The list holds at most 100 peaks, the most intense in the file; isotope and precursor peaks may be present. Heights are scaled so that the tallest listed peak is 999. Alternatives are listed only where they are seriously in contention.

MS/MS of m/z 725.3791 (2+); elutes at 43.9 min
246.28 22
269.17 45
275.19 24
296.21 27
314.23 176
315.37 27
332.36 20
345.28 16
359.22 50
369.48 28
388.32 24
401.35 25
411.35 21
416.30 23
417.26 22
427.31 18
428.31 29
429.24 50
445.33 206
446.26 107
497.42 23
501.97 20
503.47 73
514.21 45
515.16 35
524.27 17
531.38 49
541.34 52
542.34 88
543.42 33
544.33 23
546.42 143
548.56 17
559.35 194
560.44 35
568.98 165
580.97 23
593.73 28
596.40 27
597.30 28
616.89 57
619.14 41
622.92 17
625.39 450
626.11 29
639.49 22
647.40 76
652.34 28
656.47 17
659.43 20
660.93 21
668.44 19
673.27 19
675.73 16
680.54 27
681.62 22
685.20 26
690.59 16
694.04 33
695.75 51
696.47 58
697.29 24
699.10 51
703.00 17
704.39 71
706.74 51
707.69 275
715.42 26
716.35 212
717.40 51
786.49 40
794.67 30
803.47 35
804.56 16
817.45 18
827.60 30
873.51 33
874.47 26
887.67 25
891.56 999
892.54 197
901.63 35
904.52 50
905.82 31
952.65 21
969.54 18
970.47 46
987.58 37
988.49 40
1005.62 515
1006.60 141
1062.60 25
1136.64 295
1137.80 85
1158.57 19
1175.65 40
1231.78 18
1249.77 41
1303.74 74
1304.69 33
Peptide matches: {"SLIMNPM(ox)TTGLQK": 0.99}
Mods: oxidation on M7
Formula: C61H108N16O20S2
Monoisotopic mass: 1448.7367 Da
Error: +4.8 ppm
Bonds covered: 10 of 12
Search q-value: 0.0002
Measured neutral mass: 1448.744 Da
Stretches of unproven order: S1-L2, T9-G10
What each peak is:
275.19,y(2)
296.21,b(3)-H2O
314.23,b(3)
388.32,y(3)
445.33,y(4) or b(4)
531.38,a(5)
541.34,b(5)-H2O
542.34,b(5)-NH3
543.42,b(5)-NH3 isotope
546.42,y(5)
559.35,b(5)
560.44,b(5) isotope
568.98,y(10)²⁺
625.39,y(11)²⁺
639.49,b(6)-NH3
647.40,y(6)
656.47,b(6)
716.35,precursor-H2O²⁺
786.49,b(7)-NH3
803.47,b(7)
804.56,b(7) isotope
873.51,y(8)-H2O
891.56,y(8)
892.54,y(8) isotope
904.52,b(8)
1005.62,y(9)
1006.60,y(9) isotope
1062.60,b(10)
1136.64,y(10)
1137.80,y(10) isotope
1175.65,b(11)
1249.77,y(11)
1303.74,b(12)
1304.69,b(12) isotope

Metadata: Sampled organism(s): Acidithiobacillus caldus. Reference proteome of the acidophilic sulfur-oxidising bacterium Acidithiobacillus caldus grown axenically in continuous culture, part of a biomining project studying planktonic and biofilm cells of single and mixed acidophile cultures on chalcopyrite. Sample conditions: strain: DSM 8584; genome: GCF_000175575.2; setting: axenic continuous culture, 38 °C; medium: Mackintosh basal salt medium with 5 mM potassium tetrathionate, pH 2.0. Enzyme: trypsin. The fragmentation method was CID, and the measurements were made on LTQ Orbitrap Elite. Fragment m/z values are accurate only to about 0.5.